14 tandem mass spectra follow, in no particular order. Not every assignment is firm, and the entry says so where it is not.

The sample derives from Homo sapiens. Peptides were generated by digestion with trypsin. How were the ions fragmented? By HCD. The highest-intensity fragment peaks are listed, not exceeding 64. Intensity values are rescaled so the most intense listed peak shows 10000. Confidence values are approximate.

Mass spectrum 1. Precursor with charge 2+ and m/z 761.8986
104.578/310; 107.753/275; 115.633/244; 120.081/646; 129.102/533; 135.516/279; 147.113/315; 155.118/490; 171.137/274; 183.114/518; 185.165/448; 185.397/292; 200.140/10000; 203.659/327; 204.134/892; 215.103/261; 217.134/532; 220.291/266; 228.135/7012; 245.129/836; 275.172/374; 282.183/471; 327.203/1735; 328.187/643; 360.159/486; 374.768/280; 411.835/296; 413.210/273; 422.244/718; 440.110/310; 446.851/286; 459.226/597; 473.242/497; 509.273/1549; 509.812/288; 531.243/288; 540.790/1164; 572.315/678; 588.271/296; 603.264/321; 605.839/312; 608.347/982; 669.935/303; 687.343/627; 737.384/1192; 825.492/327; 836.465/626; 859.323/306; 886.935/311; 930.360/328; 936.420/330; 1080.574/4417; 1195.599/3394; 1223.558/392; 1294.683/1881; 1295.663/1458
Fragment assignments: 147.113 -> y1 +K; 204.134 -> y2 +G; 275.172 -> y3 +A; 422.244 -> y4 +F; 509.273 -> y5 +S; 608.347 -> y6 +V; 737.384 -> y7 +E; 1080.574 -> y10 +PFV; 540.790 -> y10(2+); 1195.599 -> y11 +D; 1294.683 -> y12 +V; 228.135 -> b2 +NL; 327.203 -> b3 +V; 129.102 -> y1-H2O; 200.140 -> a2; 215.103 -> int(VD); 217.134 -> int(PF-CO); 245.129 -> int(PF); 328.187 -> int(LVD); 360.159 -> int(DPF); 459.226 -> int(VDPF); 473.242 -> int(PFVE); 120.081 -> immonium F
ID: NLVDPFVEVSFAGK at M+1
Chance of being right: 0.90
Observed mass: 1521.783 Da (M+1 peak); Stretches of unproven order: N1-L2, P5-V7

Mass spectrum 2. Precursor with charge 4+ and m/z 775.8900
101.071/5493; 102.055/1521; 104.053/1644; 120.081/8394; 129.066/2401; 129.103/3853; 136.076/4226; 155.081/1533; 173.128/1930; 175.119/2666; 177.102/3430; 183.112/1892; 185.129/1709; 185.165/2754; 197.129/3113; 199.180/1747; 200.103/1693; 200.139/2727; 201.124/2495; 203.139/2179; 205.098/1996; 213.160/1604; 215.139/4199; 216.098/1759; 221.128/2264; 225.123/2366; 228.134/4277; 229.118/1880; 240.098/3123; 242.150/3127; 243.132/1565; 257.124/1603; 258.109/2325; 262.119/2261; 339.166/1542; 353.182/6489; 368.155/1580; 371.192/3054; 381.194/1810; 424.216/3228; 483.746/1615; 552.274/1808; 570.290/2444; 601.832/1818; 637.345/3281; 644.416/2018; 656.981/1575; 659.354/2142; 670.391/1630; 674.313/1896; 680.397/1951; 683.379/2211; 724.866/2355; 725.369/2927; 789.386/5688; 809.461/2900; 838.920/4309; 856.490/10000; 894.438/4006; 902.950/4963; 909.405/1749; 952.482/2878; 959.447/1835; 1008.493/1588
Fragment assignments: 175.119 -> y1 +R; 644.416 -> y6; 856.490 -> y8 +PD; 601.832 -> y11(2+) +MSK; 724.866 -> y13(2+) +MD; 789.386 -> y14(2+) +E; 838.920 -> y15(2+) +V; 902.950 -> y16(2+) +Q; 952.482 -> y17(2+) +V; 243.132 -> b2 +EL; 371.192 -> b3 +Q; 570.290 -> b5 +AQ; 683.379 -> b6 +L; 894.438 -> y16-NH3(2+); 225.123 -> b2-H2O; 353.182 -> b3-H2O; 424.216 -> b4-H2O; 552.274 -> b5-H2O; 102.055 -> a1; 215.139 -> a2; 185.129 -> int(AL); 200.103 -> int(QA); 200.139 -> int(QV-CO); 201.124 -> int(VE-CO); 228.134 -> int(QV); 229.118 -> int(VE); 240.098 -> int(QE-H2O); 242.150 -> int(LQ); 257.124 -> int(QQ); 258.109 -> int(QE); 101.071 -> immonium Q; 104.053 -> immonium M; 725.369 -> y13(2+) iso1
ID: ELQAQLQEQQVQVEMDMSKPDLTAALR at M+1
Chance of being right: 0.60
Not ruled out: ELQAQLQEQ[+0.9840]QVQVEMDMSKPDLTAALR [0.10]; ELQAQLQEQQ[+0.9840]VQVEMDMSKPDLTAALR [0.10]; ELQAQLQ[+0.9840]EQQVQVEMDMSKPDLTAALR [0.10]
Protein: Desmin (DES, P17661); Observed mass: 3099.531 Da (M+1 peak)

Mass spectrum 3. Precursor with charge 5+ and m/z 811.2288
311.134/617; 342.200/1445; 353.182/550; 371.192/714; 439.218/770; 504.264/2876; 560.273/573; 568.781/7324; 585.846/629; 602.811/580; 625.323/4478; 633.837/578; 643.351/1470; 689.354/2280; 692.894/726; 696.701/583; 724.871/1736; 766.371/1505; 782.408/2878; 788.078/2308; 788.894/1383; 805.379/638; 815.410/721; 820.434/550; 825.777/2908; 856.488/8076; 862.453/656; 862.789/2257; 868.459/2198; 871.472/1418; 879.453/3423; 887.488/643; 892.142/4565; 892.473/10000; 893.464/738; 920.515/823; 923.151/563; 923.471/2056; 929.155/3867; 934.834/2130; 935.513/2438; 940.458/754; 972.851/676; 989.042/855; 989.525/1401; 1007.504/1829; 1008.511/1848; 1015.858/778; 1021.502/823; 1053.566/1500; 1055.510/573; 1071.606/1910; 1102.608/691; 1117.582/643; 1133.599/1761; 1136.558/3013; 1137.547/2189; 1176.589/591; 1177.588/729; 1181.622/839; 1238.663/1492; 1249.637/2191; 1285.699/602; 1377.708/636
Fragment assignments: 856.488 -> y8; 1071.606 -> y10 +SK; 585.846 -> y11(2+) +V; 1285.699 -> y12 +D; 643.351 -> y12(2+); 692.894 -> y13(2+) +V; 920.515 -> y17(2+); 989.042 -> y18(2+) +H; 1117.582 -> y20(2+) +EQ; 1181.622 -> y21(2+) +Q; 788.078 -> y21(3+); 825.777 -> y22(3+) +I; 868.459 -> y23(3+) +Q; 892.142 -> y24(3+) +A; 934.834 -> y25(3+) +Q; 766.371 -> b6; 879.453 -> b7 +I; 1007.504 -> b8 +Q; 504.264 -> b8(2+); 1136.558 -> b9 +E; 568.781 -> b9(2+); 1249.637 -> b10 +L; 625.323 -> b10(2+); 1377.708 -> b11 +Q; 689.354 -> b11(2+); 724.871 -> b12(2+) +A; 788.894 -> b13(2+) +Q; 862.453 -> y16-NH3(2+); 560.273 -> b9-NH3(2+); 353.182 -> int(EIQ-H2O); 371.192 -> int(EIQ); 892.473 -> y24(3+) iso1; 1008.511 -> b8 iso1
ID: KLHEEEIQELQAQIQEQHVQIDVDVSKPDLTAALR at M+1
Chance of being right: 0.90
Protein: Vimentin (VIM, P08670); Observed mass: 4051.108 Da (M+1 peak); Stretches of unproven order: K1-E6, E16-Q17, V19-D22, S26-K27, P28-R35

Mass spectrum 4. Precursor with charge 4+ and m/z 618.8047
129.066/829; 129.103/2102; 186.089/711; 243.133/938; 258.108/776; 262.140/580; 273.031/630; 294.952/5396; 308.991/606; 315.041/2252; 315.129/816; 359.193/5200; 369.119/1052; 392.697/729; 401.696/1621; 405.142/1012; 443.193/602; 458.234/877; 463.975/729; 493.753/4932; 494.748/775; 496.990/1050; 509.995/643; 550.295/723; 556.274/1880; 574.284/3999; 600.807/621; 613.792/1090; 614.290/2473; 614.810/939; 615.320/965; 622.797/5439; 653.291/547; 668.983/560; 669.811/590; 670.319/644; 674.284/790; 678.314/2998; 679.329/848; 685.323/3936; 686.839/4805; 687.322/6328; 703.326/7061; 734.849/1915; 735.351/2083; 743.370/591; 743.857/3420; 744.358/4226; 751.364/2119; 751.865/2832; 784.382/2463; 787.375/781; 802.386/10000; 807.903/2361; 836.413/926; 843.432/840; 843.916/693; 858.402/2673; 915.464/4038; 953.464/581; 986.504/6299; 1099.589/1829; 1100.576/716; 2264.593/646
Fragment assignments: 262.140 -> y2 +DK; 359.193 -> y3 +P; 574.284 -> y6 +GSA; 703.326 -> y7 +E; 622.797 -> y13(2+); 687.322 -> y14(2+) +E; 743.857 -> y15(2+) +L; 802.386 -> b8; 401.696 -> b8(2+); 915.464 -> b9 +L; 458.234 -> b9(2+); 986.504 -> b10 +A; 493.753 -> b10(2+); 1099.589 -> b11 +L; 550.295 -> b11(2+); 614.810 -> b12(2+) +E; 743.370 -> b15(2+) +GAE; 129.103 -> y1-H2O; 556.274 -> y6-H2O; 685.323 -> y7-H2O; 784.382 -> y8-H2O; 392.697 -> y8-H2O(2+); 613.792 -> y13-H2O(2+); 678.314 -> y14-H2O(2+); 735.351 -> y15-NH3(2+); 734.849 -> b15-NH3(2+); 129.066 -> int(AG); 186.089 -> int(GQ); 243.133 -> int(EL); 258.108 -> int(EGA); 315.129 -> int(EGQ); 744.358 -> y15(2+) iso1
ID: KLAGDMGELALEGAEGQVEGSAPDK
Chance of being right: 0.90
Protein: cAMP-dependent protein kinase inhibitor gamma (PKIG, Q9Y2B9); Observed mass: 2471.190 Da; Stretches of unproven order: K1-E8, G13-E15, G16-V18, G20-A22, D24-K25

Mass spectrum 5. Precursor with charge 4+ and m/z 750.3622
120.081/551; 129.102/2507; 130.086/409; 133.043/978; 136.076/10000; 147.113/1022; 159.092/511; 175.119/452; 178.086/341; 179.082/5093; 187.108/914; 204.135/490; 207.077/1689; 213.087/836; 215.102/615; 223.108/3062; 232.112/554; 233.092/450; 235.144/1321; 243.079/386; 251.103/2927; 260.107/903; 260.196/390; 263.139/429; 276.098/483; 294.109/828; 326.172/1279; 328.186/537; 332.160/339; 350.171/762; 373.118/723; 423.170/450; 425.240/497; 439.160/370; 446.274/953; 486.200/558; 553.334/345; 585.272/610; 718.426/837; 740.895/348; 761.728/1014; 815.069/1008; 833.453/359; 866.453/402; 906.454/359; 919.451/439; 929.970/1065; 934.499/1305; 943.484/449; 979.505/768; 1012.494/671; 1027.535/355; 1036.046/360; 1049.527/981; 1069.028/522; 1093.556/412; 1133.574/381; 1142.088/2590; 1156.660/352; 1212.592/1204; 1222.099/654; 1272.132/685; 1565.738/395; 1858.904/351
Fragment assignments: 147.113 -> y1 +K; 260.196 -> y2 +I; 446.274 -> y3 +W; 718.426 -> y6 +GSK; 833.453 -> y7 +D; 934.499 -> y8 +T; 1049.527 -> y9 +D; 1212.592 -> y10 +Y; 929.970 -> y15(2+); 979.505 -> y16(2+) +V; 1036.046 -> y17(2+) +L; 1093.556 -> y18(2+) +D; 1142.088 -> y19(2+) +P; 761.728 -> y19(3+); 1222.099 -> y20(2+) +C[+57.0215]; 815.069 -> y20(3+); 207.077 -> b1 +[+43.0058]-Y; 294.109 -> b2 +S; 129.102 -> y1-H2O; 130.086 -> y1-NH3; 1027.535 -> y17-NH3(2+); 1133.574 -> y19-NH3(2+); 276.098 -> b2-H2O; 439.160 -> b3-H2O; 179.082 -> a1; 213.087 -> int(PD); 223.108 -> int(SY-CO); 232.112 -> int(VC[+57.0215]-CO); 233.092 -> int(SY-H2O); 235.144 -> int(YV-CO); 251.103 -> int(SY); 260.107 -> int(VC[+57.0215]); 263.139 -> int(YV); 326.172 -> int(PDL); 328.186 -> int(DLV); 332.160 -> int(SYV-H2O); 350.171 -> int(SYV); 373.118 -> int(C[+57.0215]PD); 423.170 -> int(YVC[+57.0215]); 425.240 -> int(PDLV); 486.200 -> int(C[+57.0215]PDL); 553.334 -> int(PDLVK); 120.081 -> immonium F; 133.043 -> immonium C(cam); 136.076 -> immonium Y; 159.092 -> immonium W
ID: [+43.0058]-YSYVC[+57.0215]PDLVKEFNKYDTDGSKWIK
Chance of being right: 0.99
Protein: Actin-related protein 3 (ACTR3, P61158); Observed mass: 2997.420 Da; Stretches of unproven order: Y3-V4, K10-K14, G19-K21

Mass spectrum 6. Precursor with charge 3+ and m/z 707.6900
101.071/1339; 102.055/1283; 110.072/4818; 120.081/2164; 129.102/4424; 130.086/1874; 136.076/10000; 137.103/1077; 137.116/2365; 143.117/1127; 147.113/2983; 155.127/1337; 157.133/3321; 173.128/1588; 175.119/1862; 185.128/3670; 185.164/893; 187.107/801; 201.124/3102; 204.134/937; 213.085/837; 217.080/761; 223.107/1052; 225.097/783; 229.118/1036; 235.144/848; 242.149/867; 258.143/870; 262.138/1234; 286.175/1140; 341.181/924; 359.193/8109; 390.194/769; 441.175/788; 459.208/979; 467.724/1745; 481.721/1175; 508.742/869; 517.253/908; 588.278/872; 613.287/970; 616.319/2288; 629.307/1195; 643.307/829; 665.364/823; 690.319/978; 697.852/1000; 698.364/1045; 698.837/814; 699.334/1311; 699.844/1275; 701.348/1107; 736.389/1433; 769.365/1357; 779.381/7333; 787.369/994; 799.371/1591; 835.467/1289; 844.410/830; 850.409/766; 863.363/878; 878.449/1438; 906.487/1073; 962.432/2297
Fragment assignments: 147.113 -> y1 +K; 262.138 -> y2 +D; 359.193 -> y3 +P; 736.389 -> y6 +TYI; 835.467 -> y7 +V; 906.487 -> y8 +A; 850.409 -> y15(2+); 185.128 -> b2 +AI; 643.307 -> b12(2+); 129.102 -> y1-H2O; 130.086 -> y1-NH3; 341.181 -> y3-H2O; 517.253 -> b10-H2O(2+); 157.133 -> a2; 701.348 -> p-H2O(3+); 110.072 -> immonium H; 136.076 -> immonium Y
ID: AIVHDNKDGTYAVTYIPDK at M+1
Chance of being right: 0.85
Not ruled out: AIVHDN[+0.9840]KDGTYAVTYIPDK [0.05]
Deamidation and a 13C precursor both add about 1 Da.
Protein: Filamin-B (FLNB, O75369); Observed mass: 2120.048 Da (M+1 peak); Stretches of unproven order: A1-I2, V3-H4, D5-Y11, T14-I16

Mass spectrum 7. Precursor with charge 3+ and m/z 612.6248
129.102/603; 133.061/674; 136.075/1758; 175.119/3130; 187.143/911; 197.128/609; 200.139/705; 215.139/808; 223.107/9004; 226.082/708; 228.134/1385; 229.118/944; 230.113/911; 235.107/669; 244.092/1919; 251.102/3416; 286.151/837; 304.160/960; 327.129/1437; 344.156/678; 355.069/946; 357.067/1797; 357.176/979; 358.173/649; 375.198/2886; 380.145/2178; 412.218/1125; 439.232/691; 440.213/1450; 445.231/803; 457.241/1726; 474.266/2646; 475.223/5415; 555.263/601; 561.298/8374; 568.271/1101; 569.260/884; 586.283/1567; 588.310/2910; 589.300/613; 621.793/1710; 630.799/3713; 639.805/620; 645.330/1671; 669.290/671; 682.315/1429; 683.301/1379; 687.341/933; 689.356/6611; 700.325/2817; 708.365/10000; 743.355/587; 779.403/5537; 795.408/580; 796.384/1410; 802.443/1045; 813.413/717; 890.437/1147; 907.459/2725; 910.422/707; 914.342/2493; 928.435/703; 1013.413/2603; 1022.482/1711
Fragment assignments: 175.119 -> y1 +R; 304.160 -> y2 +E; 375.198 -> y3 +A; 474.266 -> y4 +V; 561.298 -> y5 +S; 708.365 -> y6 +F; 779.403 -> y7 +A; 907.459 -> y8 +Q; 1022.482 -> y9 +D; 230.113 -> b2 +QT; 344.156 -> b3 +N; 457.241 -> b4 +L; 586.283 -> b5 +E; 700.325 -> b6 +N; 813.413 -> b7 +L; 928.435 -> b8 +D; 286.151 -> y2-H2O; 358.173 -> y3-NH3; 890.437 -> y8-NH3; 445.231 -> y8-H2O(2+); 327.129 -> b3-NH3; 439.232 -> b4-H2O; 440.213 -> b4-NH3; 568.271 -> b5-H2O; 569.260 -> b5-NH3; 682.315 -> b6-H2O; 683.301 -> b6-NH3; 796.384 -> b7-NH3; 910.422 -> b8-H2O; 200.139 -> int(NL-CO); 226.082 -> int(EN-H2O); 228.134 -> int(NL); 229.118 -> int(LD); 235.107 -> int(FS); 244.092 -> int(EN); 357.176 -> int(NLE)
ID: QTNLENLDQAFSVAER at M+1
Chance of being right: 0.90
Protein: Plectin (PLEC, Q15149); Observed mass: 1834.853 Da (M+1 peak); Stretches of unproven order: Q1-T2

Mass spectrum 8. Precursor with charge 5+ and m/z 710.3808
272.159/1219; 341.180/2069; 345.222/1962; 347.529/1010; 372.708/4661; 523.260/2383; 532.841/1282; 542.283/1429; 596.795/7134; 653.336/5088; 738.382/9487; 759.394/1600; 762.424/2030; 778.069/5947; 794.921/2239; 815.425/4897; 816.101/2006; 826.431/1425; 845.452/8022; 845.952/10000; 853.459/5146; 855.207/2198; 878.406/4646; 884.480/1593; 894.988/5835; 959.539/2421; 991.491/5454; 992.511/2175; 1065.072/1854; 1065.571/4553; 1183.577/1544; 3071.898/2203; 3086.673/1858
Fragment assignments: 345.222 -> y3 +GLR; 372.708 -> y7(2+); 523.260 -> y9(2+) +WD; 596.795 -> y10(2+) +F; 653.336 -> y11(2+) +L; 738.382 -> y13(2+) +GL; 794.921 -> y14(2+) +I; 845.452 -> y15(2+) +T; 894.988 -> y16(2+) +V; 1065.072 -> y19(2+) +PDK; 815.425 -> y22(3+) +LSD; 878.406 -> b8; 991.491 -> b9 +L; 272.159 -> int(TGL); 341.180 -> int(PDK); 845.952 -> y15(2+) iso1; 1065.571 -> y19(2+) iso1
ID: MTMDKTGLLLLSDPDKVTIGLLFWDGRGEGLR
Chance of being right: 0.90
Protein: Inter-alpha-trypsin inhibitor heavy chain H4 (ITIH4, Q14624); Observed mass: 3546.868 Da; Stretches of unproven order: M1-L8, L11-D13, P14-K16, G20-L21, W24-D25, G26-E29, G30-R32

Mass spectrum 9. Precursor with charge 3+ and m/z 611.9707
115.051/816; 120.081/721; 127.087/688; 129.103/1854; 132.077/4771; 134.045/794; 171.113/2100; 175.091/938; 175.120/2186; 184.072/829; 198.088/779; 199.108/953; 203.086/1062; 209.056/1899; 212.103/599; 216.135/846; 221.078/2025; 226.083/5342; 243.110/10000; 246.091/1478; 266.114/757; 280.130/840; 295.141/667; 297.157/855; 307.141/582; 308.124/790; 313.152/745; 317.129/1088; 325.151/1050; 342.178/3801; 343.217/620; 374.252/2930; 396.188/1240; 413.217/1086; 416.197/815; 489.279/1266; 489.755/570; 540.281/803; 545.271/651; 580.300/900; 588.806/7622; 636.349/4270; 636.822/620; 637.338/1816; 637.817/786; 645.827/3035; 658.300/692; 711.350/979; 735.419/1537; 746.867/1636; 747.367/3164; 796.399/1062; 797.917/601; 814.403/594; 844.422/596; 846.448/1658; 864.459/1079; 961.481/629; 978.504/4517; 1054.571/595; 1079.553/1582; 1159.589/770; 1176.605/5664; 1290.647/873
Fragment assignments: 175.120 -> y1 +R; 374.252 -> y3 +AK; 489.279 -> y4 +D; 636.349 -> y5 +F; 735.419 -> y6 +V; 1079.553 -> y9 +QN[+0.9840]T; 540.281 -> y9(2+); 1176.605 -> y10 +P; 588.806 -> y10(2+); 1290.647 -> y11 +N; 645.827 -> y11(2+); 711.350 -> y12(2+) +M; 746.867 -> y13(2+) +A; 796.399 -> y14(2+) +V; 243.110 -> b2 +NQ; 342.178 -> b3 +V; 413.217 -> b4 +A; 658.300 -> b6 +MN; 1159.589 -> y10-NH3; 636.822 -> y11-H2O(2+); 226.083 -> b2-NH3; 325.151 -> b3-NH3; 396.188 -> b4-NH3; 171.113 -> int(VA); 175.091 -> int(AM-CO); 203.086 -> int(AM); 212.103 -> int(NP); 246.091 -> int(MN); 317.129 -> int(AMN); 416.197 -> int(VAMN); 120.081 -> immonium F
ID: NQVAMNPQN[+0.9840]TVFDAKR
Chance of being right: 0.60
Not ruled out: NQVAMNPQ[+0.9840]NTVFDAKR [0.35]
The doubt is over which residue is modified.
Protein: Heat shock 70 kDa protein 1-like (HSPA1L, P34931); Observed mass: 1832.890 Da

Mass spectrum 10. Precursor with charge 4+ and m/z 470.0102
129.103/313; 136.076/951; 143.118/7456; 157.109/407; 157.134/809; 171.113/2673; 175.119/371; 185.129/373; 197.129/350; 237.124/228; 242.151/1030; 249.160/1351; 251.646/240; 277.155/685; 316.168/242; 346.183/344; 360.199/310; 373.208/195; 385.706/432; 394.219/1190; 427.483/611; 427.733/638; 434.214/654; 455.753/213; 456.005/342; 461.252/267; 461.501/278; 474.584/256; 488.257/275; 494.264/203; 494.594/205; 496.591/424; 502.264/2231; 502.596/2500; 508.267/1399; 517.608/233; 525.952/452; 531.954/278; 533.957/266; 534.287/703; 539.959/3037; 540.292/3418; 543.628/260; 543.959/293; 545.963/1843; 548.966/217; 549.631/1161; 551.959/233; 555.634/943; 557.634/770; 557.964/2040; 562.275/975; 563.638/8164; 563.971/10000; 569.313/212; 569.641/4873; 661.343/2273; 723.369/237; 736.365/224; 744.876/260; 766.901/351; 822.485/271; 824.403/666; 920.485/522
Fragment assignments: 175.119 -> y1 +R; 346.183 -> y4 +GGG; 251.646 -> y5(2+) +R; 316.168 -> y6(2+) +E; 394.219 -> y7(2+) +R; 474.584 -> y12(3+); 508.267 -> y13(3+) +T; 545.963 -> y14(3+) +L; 569.641 -> y15(3+) +A; 427.483 -> y15(4+); 455.753 -> y16(4+) +L; 171.113 -> b2 +GL; 242.151 -> b3 +A; 157.109 -> y1-H2O; 385.706 -> y7-NH3(2+); 143.118 -> a2; 136.076 -> immonium Y; 427.733 -> y15(4+) iso1; 456.005 -> y16(4+) iso1
ID: GLALTYSLRDRERGGGR
Chance of being right: 0.99
Protein: Villin-like protein (VILL, O15195); Observed mass: 1876.012 Da; Stretches of unproven order: Y6-D10

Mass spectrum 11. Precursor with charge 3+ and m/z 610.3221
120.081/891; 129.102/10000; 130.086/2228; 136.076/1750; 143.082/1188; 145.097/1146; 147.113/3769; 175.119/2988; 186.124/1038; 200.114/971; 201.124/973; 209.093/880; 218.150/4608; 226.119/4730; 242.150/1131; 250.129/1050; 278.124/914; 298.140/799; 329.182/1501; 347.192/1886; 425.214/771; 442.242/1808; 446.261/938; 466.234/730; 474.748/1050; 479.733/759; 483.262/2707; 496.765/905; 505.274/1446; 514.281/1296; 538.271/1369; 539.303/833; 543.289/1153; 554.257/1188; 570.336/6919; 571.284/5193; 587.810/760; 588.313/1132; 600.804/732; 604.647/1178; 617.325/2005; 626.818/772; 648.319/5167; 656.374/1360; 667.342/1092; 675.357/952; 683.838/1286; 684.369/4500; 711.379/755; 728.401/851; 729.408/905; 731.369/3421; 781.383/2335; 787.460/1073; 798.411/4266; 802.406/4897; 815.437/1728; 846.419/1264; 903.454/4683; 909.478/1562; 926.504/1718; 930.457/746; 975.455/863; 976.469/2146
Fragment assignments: 147.113 -> y1 +K; 218.150 -> y2 +A; 347.192 -> y3 +E; 446.261 -> y4 +V; 617.325 -> y6 +GN; 731.369 -> y7 +N; 802.406 -> y8 +A; 903.454 -> y9 +T; 200.114 -> b1 +[+43.0058]-R; 442.242 -> b3 +IE; 571.284 -> b4 +E; 684.369 -> b5 +L; 798.411 -> b6 +N; 926.504 -> b7 +K; 514.281 -> b8(2+) +T; 129.102 -> y1-H2O; 130.086 -> y1-NH3; 201.124 -> y2-NH3; 329.182 -> y3-H2O; 425.214 -> b3-NH3; 554.257 -> b4-NH3; 667.342 -> b5-NH3; 781.383 -> b6-NH3; 909.478 -> b7-NH3; 505.274 -> b8-H2O(2+); 626.818 -> b11-NH3(2+); 683.838 -> b12-NH3(2+); 543.289 -> a4; 656.374 -> a5; 604.647 -> p-NH3(3+)
ID: [+43.0058]-RIEELNKTANGNVEAK
Chance of being right: 0.99
Observed mass: 1827.944 Da; Stretches of unproven order: I2-E3, G11-N12

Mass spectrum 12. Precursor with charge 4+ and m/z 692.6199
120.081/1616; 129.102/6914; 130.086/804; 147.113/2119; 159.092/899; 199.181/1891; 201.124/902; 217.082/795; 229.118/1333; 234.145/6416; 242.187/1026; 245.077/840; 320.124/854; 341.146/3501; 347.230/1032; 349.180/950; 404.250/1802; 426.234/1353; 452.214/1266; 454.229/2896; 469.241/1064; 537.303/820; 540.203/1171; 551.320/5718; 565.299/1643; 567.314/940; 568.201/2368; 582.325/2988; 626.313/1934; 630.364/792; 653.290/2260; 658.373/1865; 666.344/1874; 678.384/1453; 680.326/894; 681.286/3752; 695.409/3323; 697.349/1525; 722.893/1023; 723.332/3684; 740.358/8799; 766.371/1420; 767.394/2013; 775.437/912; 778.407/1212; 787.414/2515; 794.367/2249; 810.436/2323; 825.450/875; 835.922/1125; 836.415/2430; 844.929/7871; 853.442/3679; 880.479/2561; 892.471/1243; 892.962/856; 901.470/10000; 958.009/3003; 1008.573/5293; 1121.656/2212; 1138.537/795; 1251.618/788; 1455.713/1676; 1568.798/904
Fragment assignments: 147.113 -> y1 +K; 234.145 -> y2 +S; 347.230 -> y3 +L; 404.250 -> y4 +G; 551.320 -> y5 +F; 666.344 -> y6 +D; 767.394 -> y7 +T; 880.479 -> y8 +L; 1008.573 -> y9 +K; 1121.656 -> y10 +I; 658.373 -> y12(2+) +GH; 722.893 -> y13(2+) +E; 787.414 -> y14(2+) +E; 844.929 -> y15(2+) +D; 901.470 -> y16(2+) +L; 958.009 -> y17(2+) +L; 626.313 -> b5; 740.358 -> b6 +N; 853.442 -> b7 +I; 129.102 -> y1-H2O; 130.086 -> y1-NH3; 778.407 -> y14-H2O(2+); 835.922 -> y15-H2O(2+); 892.471 -> y16-H2O(2+); 892.962 -> y16-NH3(2+); 723.332 -> b6-NH3; 836.415 -> b7-NH3; 825.450 -> a7; 201.124 -> int(LS); 217.082 -> int(TD); 229.118 -> int(LD); 242.187 -> int(LK); 245.077 -> int(DE); 320.124 -> int(DFG); 341.146 -> int(PEN); 454.229 -> int(PENI); 469.241 -> int(KPEN); 567.314 -> int(PENIL); 120.081 -> immonium F
ID: [+43.0058]-DLKPENILLDEEGHIKLTDFGLSK
Chance of being right: 0.70
Not ruled out: [+43.0058]-DLKPENILLDEEGHIKITDFGLSK [0.30]
These differ only by I and L, which have the same mass.
Observed mass: 2766.450 Da

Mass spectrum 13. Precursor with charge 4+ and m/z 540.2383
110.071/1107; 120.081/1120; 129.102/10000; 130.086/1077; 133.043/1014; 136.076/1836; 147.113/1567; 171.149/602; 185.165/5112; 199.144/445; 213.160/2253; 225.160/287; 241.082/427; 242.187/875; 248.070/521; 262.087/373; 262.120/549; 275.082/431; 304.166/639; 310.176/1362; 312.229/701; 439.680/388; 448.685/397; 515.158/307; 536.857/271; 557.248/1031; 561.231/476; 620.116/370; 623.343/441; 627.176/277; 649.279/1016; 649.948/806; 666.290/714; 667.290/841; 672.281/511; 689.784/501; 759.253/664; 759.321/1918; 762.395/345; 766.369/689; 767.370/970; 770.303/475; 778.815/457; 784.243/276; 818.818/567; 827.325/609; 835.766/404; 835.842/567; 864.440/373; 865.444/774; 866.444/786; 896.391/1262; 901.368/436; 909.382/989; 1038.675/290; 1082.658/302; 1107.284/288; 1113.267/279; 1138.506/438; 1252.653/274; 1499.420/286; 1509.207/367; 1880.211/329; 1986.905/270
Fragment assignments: 147.113 -> y1 +K; 310.176 -> y2 +Y; 448.685 -> y7(2+); 213.160 -> b2 +VL; 762.395 -> b6; 129.102 -> y1-H2O; 130.086 -> y1-NH3; 439.680 -> y7-H2O(2+); 185.165 -> a2; 110.071 -> immonium H; 120.081 -> immonium F; 133.043 -> immonium C(cam); 136.076 -> immonium Y
ID: VLKFNC[+57.0215]EENQHSDSC[+57.0215]YK
Chance of being right: 0.90
Protein: Cytochrome c oxidase assembly factor 7 (COA7, Q96BR5); Observed mass: 2156.924 Da; Stretches of unproven order: V1-L2, K3-C6, E7-Q10, H11-C15

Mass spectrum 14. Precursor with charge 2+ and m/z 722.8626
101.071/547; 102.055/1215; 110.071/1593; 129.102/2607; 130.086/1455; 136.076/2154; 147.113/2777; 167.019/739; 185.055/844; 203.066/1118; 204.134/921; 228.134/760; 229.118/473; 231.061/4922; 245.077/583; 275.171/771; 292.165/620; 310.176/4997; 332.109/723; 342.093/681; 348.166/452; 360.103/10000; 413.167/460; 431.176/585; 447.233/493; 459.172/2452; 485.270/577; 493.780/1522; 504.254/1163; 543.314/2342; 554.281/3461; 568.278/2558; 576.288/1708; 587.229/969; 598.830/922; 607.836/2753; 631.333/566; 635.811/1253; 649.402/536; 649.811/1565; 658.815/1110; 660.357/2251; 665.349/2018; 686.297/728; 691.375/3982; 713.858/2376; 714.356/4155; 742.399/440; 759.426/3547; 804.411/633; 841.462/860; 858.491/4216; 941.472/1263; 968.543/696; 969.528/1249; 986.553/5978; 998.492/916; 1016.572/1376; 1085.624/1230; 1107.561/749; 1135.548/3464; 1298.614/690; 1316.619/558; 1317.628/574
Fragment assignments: 147.113 -> y1 +K; 310.176 -> y2 +Y; 447.233 -> y3 +H; 504.254 -> y4 +G; 660.357 -> y5 +R; 759.426 -> y6 +V; 858.491 -> y7 +V; 986.553 -> y8 +Q; 493.780 -> y8(2+); 1085.624 -> y9 +V; 543.314 -> y9(2+); 607.836 -> y10(2+) +E; 665.349 -> y11(2+) +D; 231.061 -> b2 +DD; 360.103 -> b3 +E; 459.172 -> b4 +V; 587.229 -> b5 +Q; 686.297 -> b6 +V; 941.472 -> b8 +VR; 998.492 -> b9 +G; 1135.548 -> b10 +H; 568.278 -> b10(2+); 1298.614 -> b11 +Y; 649.811 -> b11(2+); 129.102 -> y1-H2O; 130.086 -> y1-NH3; 292.165 -> y2-H2O; 742.399 -> y6-NH3; 841.462 -> y7-NH3; 969.528 -> y8-NH3; 485.270 -> y8-NH3(2+); 598.830 -> y10-H2O(2+); 342.093 -> b3-H2O; 203.066 -> a2; 332.109 -> a3; 431.176 -> a4; 1107.561 -> a10; 713.858 -> p-H2O(2+); 228.134 -> int(VQ); 229.118 -> int(EV); 245.077 -> int(DE); 101.071 -> immonium Q; 102.055 -> immonium E; 110.071 -> immonium H; 136.076 -> immonium Y
ID: DDEVQVVRGHYK
Chance of being right: 0.99
Observed mass: 1443.711 Da; Stretches of unproven order: none